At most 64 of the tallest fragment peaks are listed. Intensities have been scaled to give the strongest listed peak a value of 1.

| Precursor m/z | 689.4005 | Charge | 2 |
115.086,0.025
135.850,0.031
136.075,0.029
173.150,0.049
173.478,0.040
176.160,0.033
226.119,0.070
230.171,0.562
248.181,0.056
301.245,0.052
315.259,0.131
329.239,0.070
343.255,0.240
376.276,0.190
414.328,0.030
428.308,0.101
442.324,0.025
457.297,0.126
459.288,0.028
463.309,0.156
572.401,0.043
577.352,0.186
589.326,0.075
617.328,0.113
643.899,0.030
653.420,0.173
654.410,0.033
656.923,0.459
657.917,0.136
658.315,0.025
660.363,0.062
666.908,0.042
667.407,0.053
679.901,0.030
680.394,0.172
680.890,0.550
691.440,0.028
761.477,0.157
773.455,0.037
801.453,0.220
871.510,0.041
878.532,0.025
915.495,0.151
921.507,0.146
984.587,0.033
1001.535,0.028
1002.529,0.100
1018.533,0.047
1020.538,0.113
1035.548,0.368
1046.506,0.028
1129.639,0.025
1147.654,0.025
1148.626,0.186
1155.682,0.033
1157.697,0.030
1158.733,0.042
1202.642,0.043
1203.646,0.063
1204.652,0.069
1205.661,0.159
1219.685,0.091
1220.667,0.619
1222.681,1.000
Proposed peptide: (tmt)-LNC(cam)ALNSK(tmt) (confidence 0.98)
Mods: a TMT 6/10/11-plex tag on the N-terminus, carbamidomethylation on C3 and a TMT 6/10/11-plex tag on K8; Error: +0.9 ppm; Cleavages seen: 6 of 7; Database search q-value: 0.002; Protein match: Calcium-transporting ATPase (CHLRE_12g505350v5, A0A2K3D2Z5); Location: 420-427; Taxon: Chlamydomonas reinhardtii; Neutral mass: 1376.786 Da; Order not fixed by the main ion series: A4-L5
Peak assignments: 230.17 is intact tag, 315.26 is a1, 343.26 is b1, 376.28 is y1, 457.30 is b2, 463.31 is y2, 577.35 is y3, 617.33 is b3, 680.39 is parent-18^2, 680.89 is parent-17^2, 761.48 is y5, 773.46 is a5, 801.45 is b5, 915.50 is b6, 921.51 is y6, 1002.53 is b7, 1018.53 is y7-17, 1035.55 is y7

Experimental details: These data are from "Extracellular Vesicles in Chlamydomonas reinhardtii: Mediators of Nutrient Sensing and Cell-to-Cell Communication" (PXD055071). Species: Chlamydomonas reinhardtii. Proteolysis was carried out with trypsin. Spectra from Orbitrap Fusion, fragmentation method HCD.